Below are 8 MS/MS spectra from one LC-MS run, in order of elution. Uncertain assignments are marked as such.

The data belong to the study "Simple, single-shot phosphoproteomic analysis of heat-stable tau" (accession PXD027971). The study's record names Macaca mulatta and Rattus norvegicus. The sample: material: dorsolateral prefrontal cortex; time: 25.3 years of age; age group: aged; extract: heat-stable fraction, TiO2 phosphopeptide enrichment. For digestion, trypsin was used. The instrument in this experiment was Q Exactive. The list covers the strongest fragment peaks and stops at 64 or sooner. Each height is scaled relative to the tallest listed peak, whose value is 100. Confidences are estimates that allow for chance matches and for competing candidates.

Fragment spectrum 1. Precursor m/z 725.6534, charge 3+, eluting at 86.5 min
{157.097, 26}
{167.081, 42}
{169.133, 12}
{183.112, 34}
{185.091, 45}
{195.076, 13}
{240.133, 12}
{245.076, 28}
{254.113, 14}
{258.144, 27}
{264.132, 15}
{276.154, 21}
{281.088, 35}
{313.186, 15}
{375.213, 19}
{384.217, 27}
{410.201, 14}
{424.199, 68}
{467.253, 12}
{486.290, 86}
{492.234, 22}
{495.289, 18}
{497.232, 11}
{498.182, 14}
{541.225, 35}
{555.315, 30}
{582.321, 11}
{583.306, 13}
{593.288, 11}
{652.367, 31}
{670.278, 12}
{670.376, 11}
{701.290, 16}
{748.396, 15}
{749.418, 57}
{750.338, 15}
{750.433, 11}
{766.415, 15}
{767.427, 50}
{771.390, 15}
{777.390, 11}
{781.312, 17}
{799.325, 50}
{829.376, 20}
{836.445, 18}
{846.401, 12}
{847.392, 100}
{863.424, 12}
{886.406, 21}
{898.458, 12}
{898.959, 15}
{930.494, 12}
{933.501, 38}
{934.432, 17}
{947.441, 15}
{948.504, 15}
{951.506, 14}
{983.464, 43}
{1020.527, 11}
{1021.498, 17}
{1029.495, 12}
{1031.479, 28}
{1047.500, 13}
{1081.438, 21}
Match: LS[Phospho]PSKSPS[Phospho]LSPSPPS[Phospho]PLEK
Probability: 45%
Other candidates: LS[Phospho]PSKSPSLS[Phospho]PSPPS[Phospho]PLEK (confidence 40%)
Ions assigned, assuming the first:
internal PS-CO: 157.10
internal PS-H2O: 167.08
b2-H3PO4: 183.11
internal PS: 185.09
y2-H2O: 258.14
y2: 276.15
b2: 281.09
internal PSK: 313.19
y7-H3PO4^2: 375.21
y7^2: 424.20
y9-H3PO4^2: 467.25
y4: 486.29
b5-H3PO4: 495.29
y5-H3PO4: 555.32
b6-H3PO4: 582.32
y6-H3PO4: 652.37
internal PPS[Phospho]PLE: 701.29
y7-H3PO4: 749.42
y6: 750.34
y7-H2O: 829.38
y8-H3PO4: 836.45
y7: 847.39
y9-H3PO4: 933.50
y8: 934.43
y10-H3PO4: 1020.53
y9: 1031.48

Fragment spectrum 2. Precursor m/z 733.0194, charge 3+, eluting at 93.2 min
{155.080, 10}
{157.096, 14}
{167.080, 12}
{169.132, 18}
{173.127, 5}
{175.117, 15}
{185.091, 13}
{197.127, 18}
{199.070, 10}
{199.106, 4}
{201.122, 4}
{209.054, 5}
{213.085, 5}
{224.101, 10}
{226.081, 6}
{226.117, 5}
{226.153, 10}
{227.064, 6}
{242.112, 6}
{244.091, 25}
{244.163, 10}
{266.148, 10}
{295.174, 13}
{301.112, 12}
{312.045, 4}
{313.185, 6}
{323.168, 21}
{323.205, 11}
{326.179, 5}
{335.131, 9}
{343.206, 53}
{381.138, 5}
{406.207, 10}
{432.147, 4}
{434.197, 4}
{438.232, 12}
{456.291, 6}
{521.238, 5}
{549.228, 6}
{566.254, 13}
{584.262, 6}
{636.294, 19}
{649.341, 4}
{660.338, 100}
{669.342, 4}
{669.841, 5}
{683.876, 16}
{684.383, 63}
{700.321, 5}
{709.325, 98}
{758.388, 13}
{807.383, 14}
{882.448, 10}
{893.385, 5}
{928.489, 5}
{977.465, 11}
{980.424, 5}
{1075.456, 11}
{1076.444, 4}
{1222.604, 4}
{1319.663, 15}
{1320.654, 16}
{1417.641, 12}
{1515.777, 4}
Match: DQGPSVPVPPKN[Deamidated]ES[Phospho]PMIPAR
Probability: 90%
Elemental formula: C92H150N25O33PS
Ions assigned:
internal GP: 155.08
internal PS-CO: 157.10
internal PS-H2O: 167.08
internal VP-CO: 169.13
y1: 175.12
internal PS: 185.09
internal VP: 197.13
internal GPS-H2O: 224.10
b2-H2O: 226.08
internal PK: 226.15
b2-NH3: 227.06
internal GPS: 242.11
b2: 244.09
b3: 301.11
internal PPK: 323.21
y3-NH3: 326.18
y3: 343.21
b4-NH3: 381.14
internal PPKN[Deamidated]: 438.23
y4: 456.29
b6-H2O: 566.25
b6: 584.26
y12-H3PO4^2: 660.34
y6: 684.38
y12-H2O^2: 700.32
y12^2: 709.33
y14^2: 807.38
y8-H3PO4: 882.45
y18-H3PO4^2: 928.49
y18^2: 977.47
y8: 980.42
y11-H3PO4: 1222.60
y12-H3PO4: 1319.66
y12: 1417.64
y14-H3PO4: 1515.78

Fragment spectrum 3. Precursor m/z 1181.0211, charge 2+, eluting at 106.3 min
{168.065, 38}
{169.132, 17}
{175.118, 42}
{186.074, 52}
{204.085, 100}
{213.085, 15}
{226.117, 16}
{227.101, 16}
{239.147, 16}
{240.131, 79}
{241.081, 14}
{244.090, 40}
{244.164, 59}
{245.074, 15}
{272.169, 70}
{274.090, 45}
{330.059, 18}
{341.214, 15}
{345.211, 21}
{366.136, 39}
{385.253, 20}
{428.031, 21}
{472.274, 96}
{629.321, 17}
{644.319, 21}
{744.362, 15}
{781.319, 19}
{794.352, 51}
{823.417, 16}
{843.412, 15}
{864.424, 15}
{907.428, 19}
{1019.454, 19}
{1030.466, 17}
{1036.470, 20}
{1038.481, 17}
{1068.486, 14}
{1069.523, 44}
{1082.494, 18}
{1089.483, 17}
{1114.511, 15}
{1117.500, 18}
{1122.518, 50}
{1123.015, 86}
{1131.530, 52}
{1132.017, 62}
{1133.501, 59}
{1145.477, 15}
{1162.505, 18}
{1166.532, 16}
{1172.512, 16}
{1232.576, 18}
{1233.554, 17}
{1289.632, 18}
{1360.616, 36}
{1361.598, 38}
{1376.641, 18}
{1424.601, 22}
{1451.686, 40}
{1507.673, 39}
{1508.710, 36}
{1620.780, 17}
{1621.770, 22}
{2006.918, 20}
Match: KQS[Phospho]SNDLFQVNSTSDDEIPR picked at isotope +1
Probability: 50%
Other candidates: KQSS[Phospho]NDLFQVNSTSDDEIPR picked at isotope +1 (confidence 45%); KQS[Phospho]SN[Deamidated]DLFQVNSTSDDEIPR (confidence 5%)
Ions assigned, assuming the first:
y1: 175.12
b2-H2O: 239.15
b2-NH3: 240.13
y2: 272.17
y3: 385.25
y5: 629.32
y9: 1019.45
precursor-H3PO4^2: 1131.53
y10: 1133.50
y11: 1232.58
y12: 1360.62
y13: 1507.67
y14: 1620.78
y14+i: 1621.77

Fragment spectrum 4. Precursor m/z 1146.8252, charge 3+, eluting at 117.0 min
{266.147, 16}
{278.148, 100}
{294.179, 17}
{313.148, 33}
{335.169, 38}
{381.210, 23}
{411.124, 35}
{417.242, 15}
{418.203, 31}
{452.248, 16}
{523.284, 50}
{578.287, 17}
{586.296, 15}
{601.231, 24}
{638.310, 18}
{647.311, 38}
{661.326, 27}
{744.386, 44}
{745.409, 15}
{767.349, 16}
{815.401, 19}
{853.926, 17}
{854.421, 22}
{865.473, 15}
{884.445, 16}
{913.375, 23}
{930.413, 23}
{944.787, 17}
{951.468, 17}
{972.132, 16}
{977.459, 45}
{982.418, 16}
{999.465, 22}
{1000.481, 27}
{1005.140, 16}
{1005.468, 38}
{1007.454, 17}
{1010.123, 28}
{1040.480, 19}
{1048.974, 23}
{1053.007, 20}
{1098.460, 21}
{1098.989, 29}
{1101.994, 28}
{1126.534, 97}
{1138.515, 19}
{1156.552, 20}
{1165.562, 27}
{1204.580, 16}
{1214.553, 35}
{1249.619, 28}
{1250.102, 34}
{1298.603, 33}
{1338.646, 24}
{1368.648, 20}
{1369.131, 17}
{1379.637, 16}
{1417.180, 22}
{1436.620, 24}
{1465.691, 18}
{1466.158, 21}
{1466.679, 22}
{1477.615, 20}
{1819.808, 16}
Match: TQT[Phospho]PPAS[Phospho]PAPQPTEERLPSS[Phospho]PVYEDAASFK
Probability: 50%
Other candidates: T[Phospho]QTPPAS[Phospho]PAPQPTEERLPSS[Phospho]PVYEDAASFK (confidence 35%); TQT[Phospho]PPAS[Phospho]PAPQPTEERLPS[Phospho]SPVYEDAASFK (confidence 5%); T[Phospho]QTPPAS[Phospho]PAPQPTEERLPS[Phospho]SPVYEDAASFK (confidence 5%)
Protein match: Src substrate cortactin (CTTN, A0A1D5RDP4)
Taxon: Macaca mulatta
Ions assigned, assuming the first:
internal PPA: 266.15
y2: 294.18
b3-H3PO4: 313.15
y3: 381.21
b3: 411.12
y4: 452.25
y5: 523.28
b6-H3PO4: 578.29
internal PPAS[Phospho]PA: 601.23
y6: 638.31
y7: 767.35
b9-H3PO4: 913.38
y8: 930.41
y19-H3PO4^2: 1053.01
y19^2: 1101.99
y10: 1126.53
y21-H3PO4^2: 1165.56
y21^2: 1214.55
y23^2: 1298.60
y13-H3PO4: 1379.64
y13: 1477.62

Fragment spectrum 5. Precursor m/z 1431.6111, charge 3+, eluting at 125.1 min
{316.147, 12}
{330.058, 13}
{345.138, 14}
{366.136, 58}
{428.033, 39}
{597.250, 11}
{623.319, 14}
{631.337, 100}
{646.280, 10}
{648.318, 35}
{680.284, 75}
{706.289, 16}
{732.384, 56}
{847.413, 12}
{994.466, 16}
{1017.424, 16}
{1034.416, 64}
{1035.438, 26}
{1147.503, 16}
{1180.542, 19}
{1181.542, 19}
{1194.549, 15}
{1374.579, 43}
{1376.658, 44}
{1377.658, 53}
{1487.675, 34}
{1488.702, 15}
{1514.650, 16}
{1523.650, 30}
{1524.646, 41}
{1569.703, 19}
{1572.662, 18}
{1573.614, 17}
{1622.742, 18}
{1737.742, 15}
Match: SQEMVMEQAIPPDSAETPTDSETDGST[Phospho]PVADFDTPGTTQK picked at isotope +2
Probability: 30%
Other candidates: SQEMVMEQAIPPDSAET[Phospho]PTDSETDGSTPVADFDTPGTTQK picked at isotope +2 (confidence 25%); SQEMVMEQAIPPDSAETPTDSETDGS[Phospho]TPVADFDTPGTTQK picked at isotope +2 (confidence 15%); SQEMVMEQAIPPDS[Phospho]AETPTDSETDGSTPVADFDTPGTTQK picked at isotope +2 (confidence 5%)
Ions assigned, assuming the first:
b3: 345.14
internal PPDSAE: 597.25
y6: 631.34
b6: 706.29
y7: 732.38
y8: 847.41
y9: 994.47
b9: 1034.42
b10: 1147.50
y11: 1180.54
y11+i: 1181.54
y26^2: 1374.58
y13: 1376.66
y13+i: 1377.66
y30-H3PO4^2: 1523.65
y30^2: 1572.66

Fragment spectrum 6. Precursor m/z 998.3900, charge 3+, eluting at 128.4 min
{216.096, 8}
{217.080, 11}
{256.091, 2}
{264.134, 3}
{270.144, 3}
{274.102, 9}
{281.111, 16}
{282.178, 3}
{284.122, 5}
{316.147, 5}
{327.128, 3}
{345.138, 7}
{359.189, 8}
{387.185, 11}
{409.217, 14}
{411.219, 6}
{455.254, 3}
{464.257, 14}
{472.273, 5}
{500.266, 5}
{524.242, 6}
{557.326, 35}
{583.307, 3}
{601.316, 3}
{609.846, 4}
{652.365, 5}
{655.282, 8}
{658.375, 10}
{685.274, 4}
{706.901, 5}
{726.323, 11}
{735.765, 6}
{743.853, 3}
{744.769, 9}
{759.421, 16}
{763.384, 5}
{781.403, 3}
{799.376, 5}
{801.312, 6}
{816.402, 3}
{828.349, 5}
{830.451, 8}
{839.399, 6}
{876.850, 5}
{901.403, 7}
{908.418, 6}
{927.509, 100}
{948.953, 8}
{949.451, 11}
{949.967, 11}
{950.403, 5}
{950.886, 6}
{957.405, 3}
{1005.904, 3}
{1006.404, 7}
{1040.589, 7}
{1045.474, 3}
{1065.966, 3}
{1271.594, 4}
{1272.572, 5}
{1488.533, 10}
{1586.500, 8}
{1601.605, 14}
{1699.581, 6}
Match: SEQSSM[Oxidation]SIEFGQES[Phospho]PEHS[Phospho]LAMDFSR picked at isotope +1
Probability: 95%
Elemental formula: C117H180N32O52P2S2
Ions assigned:
b2: 217.08
b3-H2O: 327.13
b3: 345.14
y3: 409.22
y4: 524.24
y5: 655.28
y11^2: 685.27
y6: 726.32
y7: 839.40
y15-H3PO4^2: 876.85
y8-H3PO4: 908.42
y8: 1006.40
y9-H3PO4: 1045.47

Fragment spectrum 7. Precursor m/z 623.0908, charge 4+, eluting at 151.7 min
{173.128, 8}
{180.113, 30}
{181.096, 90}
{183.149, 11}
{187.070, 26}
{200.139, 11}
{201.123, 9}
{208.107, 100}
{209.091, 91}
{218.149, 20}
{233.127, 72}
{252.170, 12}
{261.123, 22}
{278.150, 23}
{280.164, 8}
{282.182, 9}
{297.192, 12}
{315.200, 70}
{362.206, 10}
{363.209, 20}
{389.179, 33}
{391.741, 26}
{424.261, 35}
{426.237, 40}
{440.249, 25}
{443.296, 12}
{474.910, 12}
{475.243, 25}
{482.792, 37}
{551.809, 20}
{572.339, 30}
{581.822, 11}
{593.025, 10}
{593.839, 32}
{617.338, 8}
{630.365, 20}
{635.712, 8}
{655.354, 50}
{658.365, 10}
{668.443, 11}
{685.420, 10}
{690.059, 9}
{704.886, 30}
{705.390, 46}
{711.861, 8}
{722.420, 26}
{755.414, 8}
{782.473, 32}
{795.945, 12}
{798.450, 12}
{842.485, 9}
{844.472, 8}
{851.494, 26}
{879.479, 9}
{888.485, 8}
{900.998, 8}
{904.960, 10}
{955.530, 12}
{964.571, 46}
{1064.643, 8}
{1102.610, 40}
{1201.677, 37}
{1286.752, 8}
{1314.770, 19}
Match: QPPYQLRPS[Phospho]LFVLSPIKEPAK picked at isotope +1
Probability: 45%
Other candidates: QPPYQLRPSLFVLS[Phospho]PIKEPAK picked at isotope +1 (confidence 35%); Q[Deamidated]PPYQLRPSLFVLS[Phospho]PIKEPAK (confidence 5%)
Ions assigned, assuming the first:
y2-H2O: 200.14
y2-NH3: 201.12
b2-H2O: 208.11
b2-NH3: 209.09
y2: 218.15
internal PY-CO: 233.13
internal PY: 261.12
y3-H2O: 297.19
y3: 315.20
internal PYQ: 389.18
y7^2: 391.74
y4-H2O: 426.24
y9-H2O^2: 482.79
y5: 572.34
b10-H3PO4^2: 581.82
b11-H3PO4^2: 655.35
internal PYQLR: 658.37
y6: 685.42
b12-H3PO4^2: 704.89
b12-H3PO4^2+i: 705.39
internal PPYQLR: 755.41
y7: 782.47
y8-H2O: 851.49
y9-H2O: 964.57

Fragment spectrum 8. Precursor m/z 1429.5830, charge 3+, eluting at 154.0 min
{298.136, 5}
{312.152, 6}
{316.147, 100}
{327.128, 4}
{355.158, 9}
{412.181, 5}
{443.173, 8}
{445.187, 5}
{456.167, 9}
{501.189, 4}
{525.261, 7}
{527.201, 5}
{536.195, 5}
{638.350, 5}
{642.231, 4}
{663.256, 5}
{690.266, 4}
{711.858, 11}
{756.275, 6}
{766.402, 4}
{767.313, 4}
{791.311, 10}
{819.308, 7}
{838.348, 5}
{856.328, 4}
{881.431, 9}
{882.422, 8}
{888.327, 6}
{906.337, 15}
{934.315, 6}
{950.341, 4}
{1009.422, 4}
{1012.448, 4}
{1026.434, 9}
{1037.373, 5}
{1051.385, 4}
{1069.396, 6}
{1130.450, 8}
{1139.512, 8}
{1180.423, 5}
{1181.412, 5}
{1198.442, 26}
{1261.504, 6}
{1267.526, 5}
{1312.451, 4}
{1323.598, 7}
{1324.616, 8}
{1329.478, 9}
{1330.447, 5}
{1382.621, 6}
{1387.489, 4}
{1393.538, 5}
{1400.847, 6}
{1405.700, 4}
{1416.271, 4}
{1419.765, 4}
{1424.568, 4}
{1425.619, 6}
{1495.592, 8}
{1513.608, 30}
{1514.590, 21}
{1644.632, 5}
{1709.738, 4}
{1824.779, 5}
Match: NEEGAPQ[Deamidated]EGILQDMPVDPDNEAYEMPSEEGYQDYEPEA
Probability: 75%
Other candidates: N[Deamidated]EEGAPQEGILQDMPVDPDNEAYEMPSEEGYQDYEPEA (confidence 10%)
Protein match: Alpha-synuclein (SNCA, P61143)
Taxon: Macaca mulatta
Ions assigned, assuming the first:
y3-H2O: 298.14
internal PVD: 312.15
y3: 316.15
internal PDN: 327.13
internal EGAP: 355.16
internal PSEE: 443.17
y4: 445.19
internal PDNE: 456.17
b5: 501.19
internal QDYE: 536.20
internal PSEEGY: 663.26
internal PDNEAY: 690.27
b8: 856.33
b10-NH3: 1009.42
b10: 1026.43
b11: 1139.51
y11-NH3: 1312.45
y11: 1329.48
b13: 1382.62
y13-H2O: 1495.59
y13: 1513.61
y14: 1644.63
b16: 1709.74
b17: 1824.78